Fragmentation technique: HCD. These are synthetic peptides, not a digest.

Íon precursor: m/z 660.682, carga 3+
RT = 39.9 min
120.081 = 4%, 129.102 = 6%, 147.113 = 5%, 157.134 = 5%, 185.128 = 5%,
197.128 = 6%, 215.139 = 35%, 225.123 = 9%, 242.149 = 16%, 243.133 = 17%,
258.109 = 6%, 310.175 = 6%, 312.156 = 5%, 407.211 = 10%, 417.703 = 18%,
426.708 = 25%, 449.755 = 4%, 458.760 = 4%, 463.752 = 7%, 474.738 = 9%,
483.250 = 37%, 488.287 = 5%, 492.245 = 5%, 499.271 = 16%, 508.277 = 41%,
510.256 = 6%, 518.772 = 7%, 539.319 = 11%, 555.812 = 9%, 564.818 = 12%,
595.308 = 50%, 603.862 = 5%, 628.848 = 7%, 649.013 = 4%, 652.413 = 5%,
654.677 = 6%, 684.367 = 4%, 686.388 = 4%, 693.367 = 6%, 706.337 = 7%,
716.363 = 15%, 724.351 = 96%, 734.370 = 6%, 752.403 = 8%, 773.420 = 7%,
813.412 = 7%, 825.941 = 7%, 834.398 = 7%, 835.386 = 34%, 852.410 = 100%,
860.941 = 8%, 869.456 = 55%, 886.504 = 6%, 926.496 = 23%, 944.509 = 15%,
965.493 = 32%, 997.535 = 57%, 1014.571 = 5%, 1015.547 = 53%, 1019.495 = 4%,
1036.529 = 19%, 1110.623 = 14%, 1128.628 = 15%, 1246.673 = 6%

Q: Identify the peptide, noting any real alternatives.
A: ELSFKEPLALQESPTYK
ID confidence: 0.99

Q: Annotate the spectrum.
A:
  852.41 y7
  724.35 y6
  997.54 b9-H2O
  869.46 y15 2+
  1015.55 b9
  595.31 y5
  508.28 y4
  483.25 y8 2+
  215.14 a2
  835.39 y7-NH3
  965.49 y8
  426.71 y7 2+
  926.50 b8-H2O
  1036.53 y9
  417.70 y7-H2O 2+
  243.13 b2
  242.15 int(LQ)
  499.27 b9-H2O 2+
  716.36 b6-H2O
  944.51 b8
  1128.63 b10
  1110.62 b10-H2O
  564.82 b10 2+
  407.21 b7-H2O 2+
  474.74 y8-NH3 2+
  555.81 b10-H2O 2+
  225.12 b2-H2O
  860.94 y15-NH3 2+
  752.40 y13 2+
  834.40 y7-H2O
  813.41 b7-H2O
  706.34 y6-H2O
  463.75 b8-H2O 2+
  825.94 y14 2+
  518.77 y9 2+
  628.85 b11 2+
  510.26 y9-NH3 2+
  734.37 b6
  654.68 prec-H2O 3+
  693.37 b12 2+
  258.11 int(QE)
  129.10 y1-H2O
  310.18 y2
  1246.67 y11
  185.13 int(LA)
  492.25 int(SFKE)
  312.16 b3-H2O
  147.11 y1
  157.13 int(LA-CO)
  684.37 b12-H2O 2+
  1019.50 y9-NH3
  120.08 immonium F

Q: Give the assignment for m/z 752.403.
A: At m/z 752.403: y13 2+, corresponding to the last 13 residues (KEPLALQESPTYK), charge 2+.